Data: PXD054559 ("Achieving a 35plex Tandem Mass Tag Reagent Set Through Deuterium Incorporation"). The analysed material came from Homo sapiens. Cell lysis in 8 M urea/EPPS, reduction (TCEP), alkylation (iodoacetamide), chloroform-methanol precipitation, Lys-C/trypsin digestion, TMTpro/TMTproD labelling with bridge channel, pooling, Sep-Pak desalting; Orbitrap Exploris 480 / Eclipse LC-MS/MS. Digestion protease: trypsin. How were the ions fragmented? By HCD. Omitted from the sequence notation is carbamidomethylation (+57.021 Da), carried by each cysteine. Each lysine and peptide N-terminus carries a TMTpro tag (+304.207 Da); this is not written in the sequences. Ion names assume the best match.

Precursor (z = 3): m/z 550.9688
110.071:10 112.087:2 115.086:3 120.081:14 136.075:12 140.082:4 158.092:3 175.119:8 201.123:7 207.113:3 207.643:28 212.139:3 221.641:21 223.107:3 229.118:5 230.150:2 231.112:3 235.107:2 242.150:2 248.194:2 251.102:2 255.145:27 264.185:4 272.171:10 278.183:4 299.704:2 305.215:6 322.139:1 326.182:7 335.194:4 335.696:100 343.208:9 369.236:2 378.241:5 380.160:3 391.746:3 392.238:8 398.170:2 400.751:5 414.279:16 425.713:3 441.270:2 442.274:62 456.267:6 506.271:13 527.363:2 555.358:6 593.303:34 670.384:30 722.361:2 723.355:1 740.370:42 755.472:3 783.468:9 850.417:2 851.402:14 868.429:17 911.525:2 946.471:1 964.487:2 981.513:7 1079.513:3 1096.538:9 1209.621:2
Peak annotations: 335.696 [b3 2+]; 442.274 [b1]; 740.370 [y6]; 593.303 [y5]; 670.384 [b3]; 255.145 [y2-NH3]; 221.641 [b1 2+]; 868.429 [y7]; 414.279 [a1]; 120.081 [immonium F]; 851.402 [y7-NH3]; 506.271 [y4]; 136.075 [immonium Y]; 272.171 [y2]; 110.071 [immonium H]; 343.208 [y3]; 783.468 [b4]; 1096.538 [y9]; 392.238 [b4 2+]; 175.119 [y1]; 201.123 [internal ID-CO]; 326.182 [y3-NH3]; 981.513 [y8]; 456.267 [b5 2+]; 305.215 [intact tag]; 555.358 [b2]; 229.118 [internal ID]; 278.183 [b2 2+]; 158.092 [y1-NH3]; 223.107 [internal SY-CO]; 425.713 [y7-H2O 2+]; 1079.513 [y9-NH3]; 755.472 [a4]; 380.160 [internal FSY-H2O]; 207.113 [internal FS-CO]; 235.107 [internal FS]; 251.102 [internal SY]; 398.170 [internal FSY]; 242.150 [internal LQ]; 850.417 [y7-H2O]; 911.525 [b5]; 722.361 [y6-H2O]; 112.087 [immonium R-NH3]; 964.487 [y8-NH3]; 1209.621 [y10]; 527.363 [a2]; 322.139 [internal SYA]
Likeliest peptide: HIDLQFSYAPR
Match probability: 0.99
Monoisotopic mass: 1649.8850 Da
Mass error: -0.3 ppm
Cleavages seen: 10 of 10
Protein: E3 ubiquitin-protein ligase ZNF598 (ZNF598, Q86UK7)
Protein positions: 282-292
Species: Homo sapiens
Precursor neutral mass: 1649.885 Da